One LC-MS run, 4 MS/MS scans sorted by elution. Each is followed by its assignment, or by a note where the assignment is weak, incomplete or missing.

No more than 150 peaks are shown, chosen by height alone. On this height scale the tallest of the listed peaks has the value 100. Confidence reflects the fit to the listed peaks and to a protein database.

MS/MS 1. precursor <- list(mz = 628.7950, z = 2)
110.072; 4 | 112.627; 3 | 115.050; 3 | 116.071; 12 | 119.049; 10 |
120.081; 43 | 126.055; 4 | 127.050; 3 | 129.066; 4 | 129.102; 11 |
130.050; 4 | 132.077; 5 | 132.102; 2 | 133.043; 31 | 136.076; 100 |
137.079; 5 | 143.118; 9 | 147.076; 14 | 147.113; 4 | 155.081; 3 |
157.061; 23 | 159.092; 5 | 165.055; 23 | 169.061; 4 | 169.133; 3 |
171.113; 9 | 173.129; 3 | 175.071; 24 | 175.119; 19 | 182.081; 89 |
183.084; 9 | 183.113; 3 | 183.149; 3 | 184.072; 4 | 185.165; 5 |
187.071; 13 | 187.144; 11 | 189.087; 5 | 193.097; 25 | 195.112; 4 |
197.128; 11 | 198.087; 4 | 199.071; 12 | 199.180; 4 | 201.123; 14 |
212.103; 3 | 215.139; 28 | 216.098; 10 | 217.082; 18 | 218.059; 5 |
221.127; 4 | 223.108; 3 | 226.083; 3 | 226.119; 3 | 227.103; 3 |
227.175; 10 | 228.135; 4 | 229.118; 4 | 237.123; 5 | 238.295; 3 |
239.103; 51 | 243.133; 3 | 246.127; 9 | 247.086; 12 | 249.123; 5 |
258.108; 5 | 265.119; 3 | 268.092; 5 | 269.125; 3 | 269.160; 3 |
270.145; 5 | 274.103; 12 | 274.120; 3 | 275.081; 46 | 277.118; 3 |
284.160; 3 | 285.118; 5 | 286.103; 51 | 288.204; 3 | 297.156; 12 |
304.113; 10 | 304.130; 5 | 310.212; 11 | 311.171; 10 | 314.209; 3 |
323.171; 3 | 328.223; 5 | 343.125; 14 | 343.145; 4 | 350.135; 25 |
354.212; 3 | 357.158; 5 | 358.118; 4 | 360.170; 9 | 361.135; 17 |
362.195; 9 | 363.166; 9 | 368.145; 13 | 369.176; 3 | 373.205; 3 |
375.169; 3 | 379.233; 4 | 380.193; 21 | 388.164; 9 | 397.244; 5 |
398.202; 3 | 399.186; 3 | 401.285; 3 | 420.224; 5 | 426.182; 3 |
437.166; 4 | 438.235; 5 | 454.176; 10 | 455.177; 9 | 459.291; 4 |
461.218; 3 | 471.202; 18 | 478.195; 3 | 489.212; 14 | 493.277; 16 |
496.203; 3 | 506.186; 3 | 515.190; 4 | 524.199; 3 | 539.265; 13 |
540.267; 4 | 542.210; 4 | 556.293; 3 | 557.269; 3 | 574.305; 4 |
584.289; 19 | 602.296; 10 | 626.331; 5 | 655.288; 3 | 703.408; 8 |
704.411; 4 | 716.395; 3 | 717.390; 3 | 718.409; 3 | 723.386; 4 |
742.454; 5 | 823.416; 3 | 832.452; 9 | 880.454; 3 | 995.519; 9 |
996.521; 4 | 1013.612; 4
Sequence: GGC(cam)ITLISSEGY
P(correct): 0.99
Modified residues: carbamidomethylation on C3; Error: -0.0 ppm; Measured neutral mass: 1255.575 Da
Annotation:
mz,ion
115.050,b2
133.043,imm. C(cam)
136.076,imm. Y
137.079,imm. Y isotope
182.081,y1
183.084,y1 isotope
239.103,y2
247.086,a3
274.103,int. SEG
275.081,b3
286.103,int. SSE-H2O
304.113,int. SSE
310.212,int. ITL-H2O
314.209,int. LIS
328.223,int. ITL
350.135,y3-H2O
357.158,int. C(cam)IT-H2O
360.170,a4
361.135,int. SSEG
368.145,y3
375.169,int. C(cam)IT
388.164,b4
437.166,y4-H2O
461.218,a5
471.202,b5-H2O
489.212,b5
524.199,y5-H2O
542.210,y5
574.305,a6
584.289,b6-H2O
602.296,b6
655.288,y6

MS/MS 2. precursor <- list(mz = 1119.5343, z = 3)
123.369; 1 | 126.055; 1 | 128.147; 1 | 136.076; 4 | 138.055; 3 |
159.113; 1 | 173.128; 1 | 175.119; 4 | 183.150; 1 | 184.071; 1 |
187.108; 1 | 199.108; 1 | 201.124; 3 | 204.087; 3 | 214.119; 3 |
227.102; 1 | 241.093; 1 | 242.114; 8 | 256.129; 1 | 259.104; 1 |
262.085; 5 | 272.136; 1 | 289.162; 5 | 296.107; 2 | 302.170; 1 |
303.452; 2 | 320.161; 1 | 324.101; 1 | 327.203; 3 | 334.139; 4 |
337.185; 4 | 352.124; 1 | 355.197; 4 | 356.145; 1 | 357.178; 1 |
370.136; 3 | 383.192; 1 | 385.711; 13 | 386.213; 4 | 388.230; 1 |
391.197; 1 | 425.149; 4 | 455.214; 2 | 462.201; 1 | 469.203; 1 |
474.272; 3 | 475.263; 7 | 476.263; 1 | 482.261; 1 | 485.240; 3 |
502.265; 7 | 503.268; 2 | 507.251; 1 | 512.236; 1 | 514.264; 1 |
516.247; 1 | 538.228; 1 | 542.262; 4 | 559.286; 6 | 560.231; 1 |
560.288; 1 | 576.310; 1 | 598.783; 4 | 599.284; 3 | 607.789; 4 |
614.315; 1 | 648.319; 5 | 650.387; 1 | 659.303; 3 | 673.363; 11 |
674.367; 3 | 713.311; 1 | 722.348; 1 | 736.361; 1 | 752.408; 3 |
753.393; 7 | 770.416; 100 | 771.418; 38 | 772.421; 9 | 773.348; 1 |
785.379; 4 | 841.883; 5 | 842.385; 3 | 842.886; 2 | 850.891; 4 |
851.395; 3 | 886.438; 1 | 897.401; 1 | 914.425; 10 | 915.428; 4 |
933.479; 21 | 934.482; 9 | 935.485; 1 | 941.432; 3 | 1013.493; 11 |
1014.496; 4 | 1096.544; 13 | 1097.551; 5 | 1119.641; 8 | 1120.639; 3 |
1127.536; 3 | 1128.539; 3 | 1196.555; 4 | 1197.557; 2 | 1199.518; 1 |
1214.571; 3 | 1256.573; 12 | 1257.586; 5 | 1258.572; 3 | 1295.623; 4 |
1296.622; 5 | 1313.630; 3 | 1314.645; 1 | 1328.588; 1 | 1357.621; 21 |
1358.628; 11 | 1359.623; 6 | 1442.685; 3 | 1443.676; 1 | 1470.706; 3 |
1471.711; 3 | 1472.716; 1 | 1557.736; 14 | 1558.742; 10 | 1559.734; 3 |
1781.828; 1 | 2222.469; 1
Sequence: (cam)-SPIFGPEEVNSVEGNSVSITC(cam)YYPPTSVNR
P(correct): 0.35
Measured neutral mass: 3355.581 Da
Annotation:
mz,ion
136.076,imm. Y
159.113,int. SV-CO
173.128,int. SI-CO
175.119,y1
187.108,int. SV
199.108,int. PT
201.124,int. SI
214.119,a2
227.102,int. PE
241.093,int. GNS-H2O
242.114,b2
259.104,int. GNS
262.085,int. TC(cam)
272.136,y2-NH3
289.162,y2
296.107,int. C(cam)Y-CO
302.170,int. SIT
324.101,int. C(cam)Y
327.203,a3
337.185,y6^2+
355.197,b3
356.145,int. PEE
383.192,int. PPTS
385.711,y7^2+
386.213,y7^2+ isotope
388.230,y3
425.149,int. TC(cam)Y
455.214,int. PEEV
462.201,int. SITC(cam)
474.272,a4
475.263,y4
476.263,y4 isotope
482.261,int. PPTSV
502.265,b4
503.268,b4 isotope
559.286,b5
560.288,b5 isotope
576.310,y5
673.363,y6
674.367,y6 isotope
752.408,y7-H2O
753.393,y7-NH3
770.416,y7
771.418,y7 isotope
772.421,y7 2nd isotope
785.379,b7
914.425,b8
915.428,b8 isotope
933.479,y8
934.482,y8 isotope
935.485,y8 2nd isotope
1013.493,b9
1014.496,b9 isotope
1096.544,y9
1097.551,y9 isotope
1127.536,b10
1128.539,b10 isotope
1196.555,b11-H2O
1197.557,b11-H2O isotope
1214.571,b11
1256.573,y10
1257.586,y10 isotope
1295.623,b12-H2O
1296.622,b12-NH3
1313.630,b12
1314.645,b12 isotope
1357.621,y11
1358.628,y11 isotope
1359.623,y11 2nd isotope
1442.685,b13
1443.676,b13 isotope
1470.706,y12
1471.711,y12 isotope
1472.716,y12 2nd isotope
1557.736,y13
1558.742,y13 isotope
1559.734,y13 2nd isotope
1781.828,b17-H2O

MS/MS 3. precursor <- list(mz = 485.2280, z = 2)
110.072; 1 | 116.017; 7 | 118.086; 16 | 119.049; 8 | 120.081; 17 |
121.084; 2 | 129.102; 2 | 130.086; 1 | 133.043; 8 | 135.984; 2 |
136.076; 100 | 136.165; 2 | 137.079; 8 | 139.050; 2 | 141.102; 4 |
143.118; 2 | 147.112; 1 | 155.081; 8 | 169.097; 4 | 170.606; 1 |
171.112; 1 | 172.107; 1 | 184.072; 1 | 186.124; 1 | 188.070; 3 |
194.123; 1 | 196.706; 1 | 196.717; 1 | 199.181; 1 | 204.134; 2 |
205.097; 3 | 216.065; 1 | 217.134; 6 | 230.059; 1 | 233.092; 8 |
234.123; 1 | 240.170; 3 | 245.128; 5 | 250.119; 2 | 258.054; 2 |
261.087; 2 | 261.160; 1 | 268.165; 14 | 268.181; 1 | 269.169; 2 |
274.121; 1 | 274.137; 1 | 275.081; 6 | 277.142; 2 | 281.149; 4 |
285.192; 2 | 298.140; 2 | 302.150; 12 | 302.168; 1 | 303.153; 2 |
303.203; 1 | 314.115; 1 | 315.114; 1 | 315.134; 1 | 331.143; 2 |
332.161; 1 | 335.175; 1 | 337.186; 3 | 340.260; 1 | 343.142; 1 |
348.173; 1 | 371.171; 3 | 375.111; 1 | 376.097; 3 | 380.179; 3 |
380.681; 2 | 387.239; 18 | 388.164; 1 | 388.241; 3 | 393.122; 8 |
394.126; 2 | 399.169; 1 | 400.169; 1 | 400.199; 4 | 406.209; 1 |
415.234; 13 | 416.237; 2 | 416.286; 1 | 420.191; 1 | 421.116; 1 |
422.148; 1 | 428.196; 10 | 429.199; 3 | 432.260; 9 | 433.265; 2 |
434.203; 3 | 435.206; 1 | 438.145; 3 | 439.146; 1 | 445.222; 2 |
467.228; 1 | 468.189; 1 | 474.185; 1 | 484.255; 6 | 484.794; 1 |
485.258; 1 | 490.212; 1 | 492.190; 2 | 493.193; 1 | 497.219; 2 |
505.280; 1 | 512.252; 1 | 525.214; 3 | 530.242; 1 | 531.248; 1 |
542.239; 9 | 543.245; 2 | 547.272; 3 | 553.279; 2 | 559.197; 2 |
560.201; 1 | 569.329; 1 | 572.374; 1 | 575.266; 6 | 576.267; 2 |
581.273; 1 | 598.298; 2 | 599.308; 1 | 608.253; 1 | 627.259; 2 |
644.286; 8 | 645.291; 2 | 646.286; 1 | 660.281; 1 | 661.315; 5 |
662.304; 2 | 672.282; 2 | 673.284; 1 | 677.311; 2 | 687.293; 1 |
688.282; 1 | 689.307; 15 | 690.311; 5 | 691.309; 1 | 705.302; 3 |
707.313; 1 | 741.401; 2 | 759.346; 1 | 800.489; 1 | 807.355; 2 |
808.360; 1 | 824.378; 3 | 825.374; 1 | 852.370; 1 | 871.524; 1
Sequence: FPGLC(cam)NYV
P(correct): 0.98
Modified residues: carbamidomethylation on C5; Error: -1.2 ppm; Measured neutral mass: 968.441 Da
Annotation:
mz,ion
118.086,y1
120.081,imm. F
121.084,imm. F isotope
133.043,imm. C(cam)
136.076,imm. Y
137.079,imm. Y isotope
143.118,int. GL-CO
155.081,int. PG
171.112,int. GL
217.134,a2
245.128,b2
268.165,int. PGL
269.169,int. PGL isotope
274.121,int. LC(cam)
275.081,int. C(cam)N
281.149,y2
302.150,b3
303.153,b3 isotope
331.143,int. GLC(cam)
387.239,a4
388.164,int. LC(cam)N
388.241,a4 isotope
415.234,b4
416.237,b4 isotope
428.196,int. PGLC(cam)
429.199,int. PGLC(cam) isotope
438.145,int. C(cam)NY
439.146,int. C(cam)NY isotope
542.239,int. PGLC(cam)N
543.245,int. PGLC(cam)N isotope
547.272,a5
575.266,b5
576.267,b5 isotope
661.315,a6
672.282,b6-NH3
673.284,b6-NH3 isotope
689.307,b6
690.311,b6 isotope
691.309,b6 2nd isotope
705.302,int. PGLC(cam)NY
824.378,a7
825.374,a7 isotope
852.370,b7

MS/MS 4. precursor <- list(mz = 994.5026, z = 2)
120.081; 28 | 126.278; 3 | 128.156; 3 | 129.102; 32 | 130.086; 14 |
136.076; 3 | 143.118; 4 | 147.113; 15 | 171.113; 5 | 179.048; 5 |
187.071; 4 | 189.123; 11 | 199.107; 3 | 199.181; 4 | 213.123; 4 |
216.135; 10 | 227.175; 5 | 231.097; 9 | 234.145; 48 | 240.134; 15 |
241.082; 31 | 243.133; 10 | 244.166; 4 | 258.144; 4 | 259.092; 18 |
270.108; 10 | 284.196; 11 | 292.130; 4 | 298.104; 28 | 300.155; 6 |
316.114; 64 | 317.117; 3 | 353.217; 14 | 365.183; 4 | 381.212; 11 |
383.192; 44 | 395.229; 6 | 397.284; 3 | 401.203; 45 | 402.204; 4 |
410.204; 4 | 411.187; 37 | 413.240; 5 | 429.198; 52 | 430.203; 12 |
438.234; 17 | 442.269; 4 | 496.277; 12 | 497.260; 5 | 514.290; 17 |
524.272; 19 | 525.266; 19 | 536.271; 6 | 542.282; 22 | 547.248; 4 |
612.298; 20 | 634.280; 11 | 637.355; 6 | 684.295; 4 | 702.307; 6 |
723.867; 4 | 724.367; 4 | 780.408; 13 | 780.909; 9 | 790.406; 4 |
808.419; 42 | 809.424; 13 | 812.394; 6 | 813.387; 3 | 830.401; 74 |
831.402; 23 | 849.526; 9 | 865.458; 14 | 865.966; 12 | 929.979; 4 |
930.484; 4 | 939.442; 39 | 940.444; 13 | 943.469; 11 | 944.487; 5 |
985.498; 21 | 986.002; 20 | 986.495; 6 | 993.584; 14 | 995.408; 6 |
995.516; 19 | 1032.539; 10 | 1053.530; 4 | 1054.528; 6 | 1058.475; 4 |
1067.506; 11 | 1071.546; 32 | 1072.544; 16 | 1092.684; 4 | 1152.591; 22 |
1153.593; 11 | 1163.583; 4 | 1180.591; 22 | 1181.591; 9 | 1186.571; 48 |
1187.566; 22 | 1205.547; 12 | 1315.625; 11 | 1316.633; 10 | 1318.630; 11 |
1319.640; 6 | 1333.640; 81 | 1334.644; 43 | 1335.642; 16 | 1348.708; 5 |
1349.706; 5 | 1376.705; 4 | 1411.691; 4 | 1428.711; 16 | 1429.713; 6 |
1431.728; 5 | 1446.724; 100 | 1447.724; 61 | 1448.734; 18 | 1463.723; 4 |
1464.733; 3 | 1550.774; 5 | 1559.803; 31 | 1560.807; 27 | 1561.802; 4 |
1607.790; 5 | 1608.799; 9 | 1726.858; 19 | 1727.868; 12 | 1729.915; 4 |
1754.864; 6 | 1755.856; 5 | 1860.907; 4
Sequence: EEGLILFDQIPVSSGFSK with a sodium ion in place of a proton (+21.982 Da); the site is not settled
P(correct): 0.90
Measured neutral mass: 1986.991 Da
Annotation:
mz,ion
120.081,imm. F
129.102,y1-H2O
130.086,y1-NH3
143.118,int. GL-CO
147.113,y1
171.113,int. GL
187.071,int. EG
199.181,int. LI-CO
216.135,y2-H2O
227.175,int. LI
231.097,a2
234.145,y2
241.082,b2-H2O
259.092,b2
284.196,int. GLI
292.130,int. SGF
298.104,b3-H2O
300.155,int. EGL
316.114,b3
317.117,b3 isotope
381.212,y3
401.203,a4
402.204,a4 isotope
411.187,b4-H2O
413.240,int. EGLI
429.198,b4
430.203,b4 isotope
438.234,y4
514.290,a5
524.272,b5-H2O
525.266,y5
542.282,b5
612.298,y6
637.355,b6-H2O
723.867,y13^2+
724.367,y13^2+ isotope
780.408,y14^2+
780.909,y14^2+ isotope
790.406,y8-H2O
808.419,y8
809.424,y8 isotope
865.458,y16^2+
865.966,y16^2+ isotope
929.979,y17^2+
930.484,y17^2+ isotope
939.442,b8
940.444,b8 isotope
985.498,parent-H2O^2+
986.002,parent-H2O^2+ isotope
986.495,parent-H2O^2+ 2nd isotope
1032.539,y10-NH3
1067.506,b9
1152.591,a10
1153.593,a10 isotope
1180.591,b10
1181.591,b10 isotope
1186.571,y11
1187.566,y11 isotope
1315.625,y12-H2O
1316.633,y12-H2O isotope
1333.640,y12
1334.644,y12 isotope
1335.642,y12 2nd isotope
1348.708,a12
1349.706,a12 isotope
1376.705,b12
1428.711,y13-H2O
1429.713,y13-H2O isotope
1446.724,y13
1447.724,y13 isotope
1448.734,y13 2nd isotope
1550.774,b14
1559.803,y14
1560.807,y14 isotope
1561.802,y14 2nd isotope
1607.790,b15
1608.799,b15 isotope
1726.858,a16
1727.868,a16 isotope
1729.915,y16
1754.864,b16
1755.856,b16 isotope

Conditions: The sample comes from Homo sapiens. Sputum solubilised with DTT in PBS, centrifuged; RapiGest, iodoacetamide alkylation, trypsin digestion, Evotip C18 desalting; label-free nano-LC-MS/MS on Q Exactive HF, 35 min gradient, data-dependent top-16 HCD, positive mode. Sample conditions: material: sputum. Proteins were proteolysed with trypsin. Instrument used: Q Exactive HF.